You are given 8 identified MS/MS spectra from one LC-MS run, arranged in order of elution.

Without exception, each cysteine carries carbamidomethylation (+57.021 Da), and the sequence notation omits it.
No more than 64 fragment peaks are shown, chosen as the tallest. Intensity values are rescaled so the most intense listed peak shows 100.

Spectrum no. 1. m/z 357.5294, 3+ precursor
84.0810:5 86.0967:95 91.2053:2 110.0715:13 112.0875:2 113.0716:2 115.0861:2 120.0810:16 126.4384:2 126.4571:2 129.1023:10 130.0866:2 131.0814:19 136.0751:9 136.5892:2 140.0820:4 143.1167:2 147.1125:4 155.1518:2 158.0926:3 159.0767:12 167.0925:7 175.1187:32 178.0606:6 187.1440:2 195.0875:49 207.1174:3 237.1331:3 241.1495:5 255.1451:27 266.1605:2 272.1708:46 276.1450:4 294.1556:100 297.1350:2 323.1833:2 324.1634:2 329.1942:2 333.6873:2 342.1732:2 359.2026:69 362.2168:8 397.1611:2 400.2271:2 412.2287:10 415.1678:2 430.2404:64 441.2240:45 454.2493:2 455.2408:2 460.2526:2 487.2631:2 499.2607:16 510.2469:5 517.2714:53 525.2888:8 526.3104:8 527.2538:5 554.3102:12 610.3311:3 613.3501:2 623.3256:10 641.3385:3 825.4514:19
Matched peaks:
* 175.1187 = y1 +R
* 272.1708 = y2 +P
* 136.5892 = y2^2
* 359.2026 = y3 +S
* 430.2404 = y4 +A
* 517.2714 = y5 +S
* 195.0875 = b2 +GH
* 294.1556 = b3 +V
* 441.2240 = b4 +F
* 554.3102 = b5 +L
* 641.3385 = b6 +S
* 158.0926 = y1-NH3
* 255.1451 = y2-NH3
* 342.1732 = y3-NH3
* 412.2287 = y4-H2O
* 499.2607 = y5-H2O
* 276.1450 = b3-H2O
* 623.3256 = b6-H2O
* 167.0925 = a2
* 266.1605 = a3
* 526.3104 = a5
* 131.0814 = internal SA-CO
* 159.0767 = internal SA
* 237.1331 = internal HV
* 86.0967 = immonium L/I
* 110.0715 = immonium H
* 112.0875 = immonium R-NH3
* 120.0810 = immonium F
Leading candidate: GHVFLSASPR (confident, 99%)
Chemical formula: C48H75N15O13
Matched intensity: 84%
Residues whose order the peaks leave open: G1-H2

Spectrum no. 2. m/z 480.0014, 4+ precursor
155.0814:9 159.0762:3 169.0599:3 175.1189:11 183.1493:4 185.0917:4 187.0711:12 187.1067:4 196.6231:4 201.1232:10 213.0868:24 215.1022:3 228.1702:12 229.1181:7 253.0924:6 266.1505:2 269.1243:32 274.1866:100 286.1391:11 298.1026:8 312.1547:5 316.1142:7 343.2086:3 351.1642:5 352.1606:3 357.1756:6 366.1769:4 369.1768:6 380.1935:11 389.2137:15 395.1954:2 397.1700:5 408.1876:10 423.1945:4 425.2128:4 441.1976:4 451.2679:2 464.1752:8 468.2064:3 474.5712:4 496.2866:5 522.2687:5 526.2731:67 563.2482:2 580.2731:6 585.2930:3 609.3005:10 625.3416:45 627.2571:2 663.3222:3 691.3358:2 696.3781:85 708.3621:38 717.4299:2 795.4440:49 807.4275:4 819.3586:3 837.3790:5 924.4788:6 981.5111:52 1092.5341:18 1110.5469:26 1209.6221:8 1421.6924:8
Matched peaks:
* 175.1189 = y1 +R
* 274.1866 = y2 +V
* 389.2137 = y3 +D
* 526.2731 = y4 +H
* 625.3416 = y5 +V
* 696.3781 = y6 +A
* 795.4440 = y7 +V
* 924.4788 = y8 +E
* 981.5111 = y9 +G
* 1110.5469 = y10 +E
* 1209.6221 = y11 +V
* 1421.6924 = y13 +PD
* 474.5712 = y13^3
* 228.1702 = b2 +VK
* 496.2866 = b5 +PGN
* 708.3621 = b7 +PD
* 807.4275 = b8 +V
* 1092.5341 = y10-H2O
* 691.3358 = b7-NH3
* 155.0814 = internal PG
* 159.0762 = internal EG-CO
* 169.0599 = internal EG-H2O
* 185.0917 = internal PD-CO
* 187.0711 = internal EG
* 187.1067 = internal DV-CO
* 201.1232 = internal VE-CO
* 213.0868 = internal PD
* 215.1022 = internal DV
* 229.1181 = internal VE
* 253.0924 = internal HD
* 269.1243 = internal PGN
* 286.1391 = internal VEG
* 298.1026 = internal EGE-H2O
* 312.1547 = internal PDV
* 316.1142 = internal EGE
* 352.1606 = internal VHD
* 357.1756 = internal GEVA
* 366.1769 = internal PGNP
* 423.1945 = internal AVHD
* 441.1976 = internal PDVE
* 580.2731 = internal PGNPDV
* 627.2571 = internal PDVEGE
Leading candidate: VKPGNPDVEGEVAVHDVR (confident, 99%)
Chemical formula: C82H133N25O28
Matched intensity: 88%
Residues whose order the peaks leave open: V1-K2, P3-N5, P6-D7

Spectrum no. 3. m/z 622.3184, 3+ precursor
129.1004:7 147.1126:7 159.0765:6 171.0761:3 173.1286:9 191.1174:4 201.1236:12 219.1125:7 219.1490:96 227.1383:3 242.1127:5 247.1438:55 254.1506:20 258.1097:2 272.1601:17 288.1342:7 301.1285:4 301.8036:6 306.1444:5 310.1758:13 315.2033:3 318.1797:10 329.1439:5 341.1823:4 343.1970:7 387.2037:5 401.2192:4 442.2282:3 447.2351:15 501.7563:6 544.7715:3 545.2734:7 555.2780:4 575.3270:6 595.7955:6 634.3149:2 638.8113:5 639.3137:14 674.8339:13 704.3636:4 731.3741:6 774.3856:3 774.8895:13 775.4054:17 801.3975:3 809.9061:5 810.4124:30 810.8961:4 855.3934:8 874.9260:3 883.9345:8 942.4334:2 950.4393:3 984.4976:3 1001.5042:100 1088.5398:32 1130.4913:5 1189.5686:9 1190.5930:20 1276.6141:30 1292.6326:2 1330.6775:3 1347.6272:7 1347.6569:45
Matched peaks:
* 147.1126 = y1 +K
* 310.1758 = y2 +Y
* 447.2351 = y3 +H
* 575.3270 = y4 +K
* 775.4054 = y6 +AE
* 1001.5042 = y8 +PE
* 1088.5398 = y9 +S
* 544.7715 = y9^2
* 1276.6141 = y11 +ST
* 638.8113 = y11^2
* 1347.6569 = y12 +A
* 774.3856 = y14^2 +SL
* 809.9061 = y15^2 +A
* 247.1438 = b2 +VF
* 318.1797 = b3 +A
* 129.1004 = y1-H2O
* 801.3975 = y15-NH3^2
* 874.9260 = y16-NH3^2
* 387.2037 = b4-H2O
* 219.1490 = a2
* 159.0765 = internal AS
* 173.1286 = internal SL-CO
* 191.1174 = internal FA-CO
* 201.1236 = internal SL
* 219.1125 = internal FA
* 254.1506 = internal ASL-H2O
* 272.1601 = internal ASL
* 288.1342 = internal FAS-H2O
* 301.1285 = internal HY
* 306.1444 = internal FAS
* 343.1970 = internal ASLA
* 555.2780 = internal PEAEK
Leading candidate: VFASLASTSPEAEKHYK (confident, 99%)
Chemical formula: C84H129N21O27
Matched intensity: 72%
Residues whose order the peaks leave open: V1-F2, S4-L5, S7-T8, P10-E11, A12-E13

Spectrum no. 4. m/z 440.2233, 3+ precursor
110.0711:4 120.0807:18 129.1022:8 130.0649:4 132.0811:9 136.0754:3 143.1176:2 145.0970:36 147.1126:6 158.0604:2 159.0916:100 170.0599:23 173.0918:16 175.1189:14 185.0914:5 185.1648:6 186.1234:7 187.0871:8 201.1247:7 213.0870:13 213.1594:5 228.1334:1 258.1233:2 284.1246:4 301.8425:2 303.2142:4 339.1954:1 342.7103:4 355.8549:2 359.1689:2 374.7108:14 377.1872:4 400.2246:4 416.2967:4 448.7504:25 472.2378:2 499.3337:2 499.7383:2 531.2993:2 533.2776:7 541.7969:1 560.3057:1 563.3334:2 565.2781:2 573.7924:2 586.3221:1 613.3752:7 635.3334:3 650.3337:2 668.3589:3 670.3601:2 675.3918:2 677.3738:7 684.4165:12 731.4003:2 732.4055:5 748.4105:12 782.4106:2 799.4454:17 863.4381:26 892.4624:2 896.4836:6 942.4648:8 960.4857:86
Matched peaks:
* 175.1189 = y1 +R
* 303.2142 = y2 +K
* 416.2967 = y3 +L
* 563.3334 = y4 +M(ox)
* 677.3738 = y5 +N
* 339.1954 = y5^2
* 748.4105 = y6 +A
* 374.7108 = y6^2
* 863.4381 = y7 +D
* 960.4857 = y8 +P
* 573.7924 = y9^2 +W
* 173.0918 = b2 +TA
* 359.1689 = b3 +W
* 499.3337 = y4-CH4SO
* 613.3752 = y5-CH4SO
* 684.4165 = y6-CH4SO
* 342.7103 = y6-CH4SO^2
* 799.4454 = y7-CH4SO
* 472.2378 = y8-NH3^2
* 565.2781 = y9-NH3^2
* 145.0970 = a2
* 185.0914 = internal PD-CO
* 213.0870 = internal PD
* 258.1233 = internal AW
* 284.1246 = internal PDA
* 159.0916 = immonium W
Leading candidate: TAWPDANM(ox)LKR (confident, 99%)
Chemical formula: C57H91N17O17S
Matched intensity: 66%
Residues whose order the peaks leave open: T1-A2

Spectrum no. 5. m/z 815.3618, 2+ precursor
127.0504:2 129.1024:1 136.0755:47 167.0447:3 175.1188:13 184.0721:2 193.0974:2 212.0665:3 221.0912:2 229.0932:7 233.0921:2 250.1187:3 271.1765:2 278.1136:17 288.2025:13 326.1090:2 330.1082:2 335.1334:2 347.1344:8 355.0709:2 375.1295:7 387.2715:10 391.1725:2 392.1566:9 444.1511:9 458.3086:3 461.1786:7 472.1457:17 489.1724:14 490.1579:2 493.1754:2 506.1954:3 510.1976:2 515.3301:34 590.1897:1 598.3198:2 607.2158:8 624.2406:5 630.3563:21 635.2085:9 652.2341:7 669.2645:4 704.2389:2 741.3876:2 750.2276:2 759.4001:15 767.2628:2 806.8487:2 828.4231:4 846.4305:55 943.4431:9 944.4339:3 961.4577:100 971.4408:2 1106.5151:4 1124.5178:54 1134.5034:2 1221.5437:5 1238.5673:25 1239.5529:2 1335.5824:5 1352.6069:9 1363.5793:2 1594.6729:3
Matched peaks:
* 175.1188 = y1 +R
* 288.2025 = y2 +L
* 387.2715 = y3 +V
* 458.3086 = y4 +A
* 515.3301 = y5 +G
* 630.3563 = y6 +D
* 759.4001 = y7 +E
* 846.4305 = y8 +S
* 961.4577 = y9 +D
* 1124.5178 = y10 +Y
* 1238.5673 = y11 +N
* 1352.6069 = y12 +N
* 278.1136 = b3 +GGY
* 392.1566 = b4 +N
* 506.1954 = b5 +N
* 669.2645 = b6 +Y
* 271.1765 = y2-NH3
* 741.3876 = y7-H2O
* 828.4231 = y8-H2O
* 943.4431 = y9-H2O
* 944.4339 = y9-NH3
* 1106.5151 = y10-H2O
* 1221.5437 = y11-NH3
* 1335.5824 = y12-NH3
* 375.1295 = b4-NH3
* 489.1724 = b5-NH3
* 652.2341 = b6-NH3
* 767.2628 = b7-NH3
* 250.1187 = a3
* 806.8487 = prec-NH3^2
* 193.0974 = internal GY-CO
* 221.0912 = internal GY
* 229.0932 = internal NN
* 335.1334 = internal GYN
* 136.0755 = immonium Y
Leading candidate: GGYNNYDSEDGAVLR (confident, 99%)
Chemical formula: C68H100N20O27
Matched intensity: 82%
Residues whose order the peaks leave open: G1-Y3

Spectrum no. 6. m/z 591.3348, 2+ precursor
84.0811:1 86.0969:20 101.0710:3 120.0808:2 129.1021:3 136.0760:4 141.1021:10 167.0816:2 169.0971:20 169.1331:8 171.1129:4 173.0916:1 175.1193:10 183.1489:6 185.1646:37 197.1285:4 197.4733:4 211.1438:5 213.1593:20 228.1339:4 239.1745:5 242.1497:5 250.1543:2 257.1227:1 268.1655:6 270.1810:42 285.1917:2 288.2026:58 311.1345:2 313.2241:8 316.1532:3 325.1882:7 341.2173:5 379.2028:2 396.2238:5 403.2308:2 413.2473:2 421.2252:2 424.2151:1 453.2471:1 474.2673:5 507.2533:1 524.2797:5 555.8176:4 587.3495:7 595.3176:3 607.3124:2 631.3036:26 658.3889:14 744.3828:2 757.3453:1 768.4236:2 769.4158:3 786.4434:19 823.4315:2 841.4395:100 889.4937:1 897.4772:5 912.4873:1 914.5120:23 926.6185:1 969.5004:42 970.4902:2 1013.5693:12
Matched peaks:
* 175.1193 = y1 +R
* 288.2026 = y2 +I
* 403.2308 = y3 +D
* 474.2673 = y4 +A
* 587.3495 = y5 +I
* 658.3889 = y6 +A
* 786.4434 = y7 +Q
* 914.5120 = y8 +Q
* 1013.5693 = y9 +V
* 555.8176 = y10^2 +P
* 169.0971 = b2 +AP
* 268.1655 = b3 +V
* 396.2238 = b4 +Q
* 524.2797 = b5 +Q
* 595.3176 = b6 +A
* 769.4158 = y7-NH3
* 897.4772 = y8-NH3
* 250.1543 = b3-H2O
* 379.2028 = b4-NH3
* 507.2533 = b5-NH3
* 141.1021 = a2
* 325.1882 = internal PVQ
* 453.2471 = internal PVQQ
* 86.0969 = immonium L/I
* 101.0710 = immonium Q
Leading candidate: APVQQAIADIR (confident, 99%)
Chemical formula: C51H88N16O16
Matched intensity: 40%
Residues whose order the peaks leave open: none
Probably co-isolated: VLGAPLPETER, 2+, precursor 591.33. Ions: b2 213.1593, b3 270.1810, b4 341.2173, y5 631.3036, y7 841.4395, y9 969.5004

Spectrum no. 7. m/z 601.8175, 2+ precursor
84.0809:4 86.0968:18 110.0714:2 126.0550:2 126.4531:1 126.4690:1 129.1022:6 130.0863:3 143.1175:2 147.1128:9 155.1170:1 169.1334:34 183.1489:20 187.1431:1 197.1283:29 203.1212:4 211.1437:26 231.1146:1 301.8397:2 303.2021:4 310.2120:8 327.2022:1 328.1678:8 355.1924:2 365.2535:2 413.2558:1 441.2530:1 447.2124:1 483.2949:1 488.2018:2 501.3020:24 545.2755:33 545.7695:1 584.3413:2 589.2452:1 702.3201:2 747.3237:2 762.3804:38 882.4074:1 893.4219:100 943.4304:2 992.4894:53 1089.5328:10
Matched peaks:
* 147.1128 = y1 +K
* 303.2021 = y3 +GV
* 501.3020 = y5 +PT
* 762.3804 = y7 +CT
* 893.4219 = y8 +M
* 447.2124 = y8^2
* 992.4894 = y9 +V
* 1089.5328 = y10 +P
* 545.2755 = y10^2
* 211.1437 = b2 +LP
* 310.2120 = b3 +V
* 441.2530 = b4 +M
* 129.1022 = y1-H2O
* 130.0863 = y1-NH3
* 483.2949 = y5-H2O
* 584.3413 = y6-H2O
* 183.1489 = a2
* 413.2558 = a4
* 169.1334 = internal PV-CO
* 197.1283 = internal PV
* 203.1212 = internal VM-CO
* 231.1146 = internal VM
* 328.1678 = internal PVM
* 488.2018 = internal PVMC
* 589.2452 = internal PVMCT
* 84.0809 = immonium K-NH3
* 86.0968 = immonium L/I
Leading candidate: LPVMCTPTGVK (confident, 99%)
Chemical formula: C52H91N13O15S2
Matched intensity: 95%
Residues whose order the peaks leave open: C5-T6, P7-T8, G9-V10

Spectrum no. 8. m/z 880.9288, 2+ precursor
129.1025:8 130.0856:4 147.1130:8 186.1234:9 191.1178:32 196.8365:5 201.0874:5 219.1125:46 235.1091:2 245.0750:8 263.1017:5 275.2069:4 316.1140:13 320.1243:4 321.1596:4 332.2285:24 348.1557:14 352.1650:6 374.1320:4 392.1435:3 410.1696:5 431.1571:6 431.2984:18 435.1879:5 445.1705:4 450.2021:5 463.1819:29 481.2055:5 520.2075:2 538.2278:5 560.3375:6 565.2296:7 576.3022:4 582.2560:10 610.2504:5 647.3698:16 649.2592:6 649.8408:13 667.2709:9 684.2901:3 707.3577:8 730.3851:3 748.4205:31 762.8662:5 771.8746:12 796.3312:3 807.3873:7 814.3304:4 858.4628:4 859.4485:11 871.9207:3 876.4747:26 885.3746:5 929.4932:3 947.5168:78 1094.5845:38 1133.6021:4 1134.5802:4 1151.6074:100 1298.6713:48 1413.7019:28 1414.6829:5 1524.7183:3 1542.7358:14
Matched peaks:
* 147.1130 = y1 +K
* 275.2069 = y2 +K
* 332.2285 = y3 +G
* 431.2984 = y4 +V
* 560.3375 = y5 +E
* 647.3698 = y6 +S
* 748.4205 = y7 +T
* 876.4747 = y8 +Q
* 947.5168 = y9 +A
* 1094.5845 = y10 +F
* 1151.6074 = y11 +G
* 576.3022 = y11^2
* 1298.6713 = y12 +F
* 649.8408 = y12^2
* 1413.7019 = y13 +D
* 707.3577 = y13^2
* 1542.7358 = y14 +E
* 771.8746 = y14^2
* 807.3873 = y15^2 +A
* 219.1125 = b2 +FA
* 348.1557 = b3 +E
* 463.1819 = b4 +D
* 610.2504 = b5 +F
* 667.2709 = b6 +G
* 814.3304 = b7 +F
* 885.3746 = b8 +A
* 129.1025 = y1-H2O
* 130.0856 = y1-NH3
* 858.4628 = y8-H2O
* 859.4485 = y8-NH3
* 929.4932 = y9-H2O
* 1133.6021 = y11-H2O
* 1134.5802 = y11-NH3
* 1524.7183 = y14-H2O
* 762.8662 = y14-H2O^2
* 445.1705 = b4-H2O
* 649.2592 = b6-H2O
* 796.3312 = b7-H2O
* 191.1178 = a2
* 435.1879 = a4
* 582.2560 = a5
* 871.9207 = prec-H2O^2
* 186.1234 = internal GK
* 201.0874 = internal AE
* 235.1091 = internal DF-CO
* 245.0750 = internal ED
* 263.1017 = internal DF
* 316.1140 = internal AED
* 320.1243 = internal DFG
* 352.1650 = internal FGF
* 374.1320 = internal EDF-H2O
* 392.1435 = internal EDF
Leading candidate: FAEDFGFAQTSEVGKK (confident, 99%)
Chemical formula: C80H117N19O26
Matched intensity: 93%
Residues whose order the peaks leave open: none

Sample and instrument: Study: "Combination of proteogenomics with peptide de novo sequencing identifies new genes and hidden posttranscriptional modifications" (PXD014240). Species sampled: Sordaria macrospora. Recorded for this sample: strain: R19027 (wild type); genotype: wild type; genome: PRJNA391581; material: mycelium; time: 7 days; medium: BMM liquid medium; method: trypsin digestion, pH 8. Proteins were proteolysed with trypsin.